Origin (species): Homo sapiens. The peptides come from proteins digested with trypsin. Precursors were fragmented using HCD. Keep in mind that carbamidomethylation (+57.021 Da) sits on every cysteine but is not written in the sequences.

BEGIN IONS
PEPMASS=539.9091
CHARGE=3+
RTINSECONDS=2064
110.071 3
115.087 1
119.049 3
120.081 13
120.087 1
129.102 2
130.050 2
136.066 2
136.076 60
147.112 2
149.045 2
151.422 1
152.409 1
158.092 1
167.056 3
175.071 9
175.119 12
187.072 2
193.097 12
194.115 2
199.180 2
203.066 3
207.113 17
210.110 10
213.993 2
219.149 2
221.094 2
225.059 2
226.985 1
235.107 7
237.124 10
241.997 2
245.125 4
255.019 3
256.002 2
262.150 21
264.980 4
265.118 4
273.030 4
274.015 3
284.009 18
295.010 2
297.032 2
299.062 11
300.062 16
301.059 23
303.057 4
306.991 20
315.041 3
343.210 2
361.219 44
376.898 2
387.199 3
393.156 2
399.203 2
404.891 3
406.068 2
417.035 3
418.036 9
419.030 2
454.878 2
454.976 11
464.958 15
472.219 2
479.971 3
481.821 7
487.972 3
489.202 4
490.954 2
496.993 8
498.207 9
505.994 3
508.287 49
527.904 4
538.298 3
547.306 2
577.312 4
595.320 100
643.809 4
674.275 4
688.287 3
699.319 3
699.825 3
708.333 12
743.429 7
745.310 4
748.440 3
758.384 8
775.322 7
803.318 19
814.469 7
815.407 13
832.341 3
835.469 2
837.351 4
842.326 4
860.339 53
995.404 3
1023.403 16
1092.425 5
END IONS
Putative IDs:
1) DSEREGQ[Deamidated]GYSFVSR (99%)
Formula: C67H100N20O27 | Theoretical neutral mass: 1616.7067 Da | Precursor mass error: -0.7 ppm | Intensity explained: 63% | Protein: MAGUK p55 subfamily member 2 (MPP2, Q14168) | Measured neutral mass: 1616.705 Da
Peak labels:
120.081: F immonium
136.076: Y immonium
158.092: y1-NH3
175.071: a2
175.119: y1
187.072: internal EG
193.097: internal GY-CO
203.066: b2
207.113: internal SF-CO
221.094: internal GY
235.107: internal SF
245.125: y2-NH3
262.150: y2
343.210: y3-H2O
361.219: y3
393.156: b7-H2O(2+)
399.203: y7-H2O(2+)
508.287: y4
577.312: y5-H2O
595.320: y5
643.809: y11(2+)
674.275: b6
699.825: y12-NH3(2+)
708.333: y12(2+)
758.384: y6
775.322: a7
803.318: b7
815.407: y7
832.341: a8
842.326: b8-H2O
860.339: b8
995.404: a9
1023.403: b9
1092.425: b10-H2O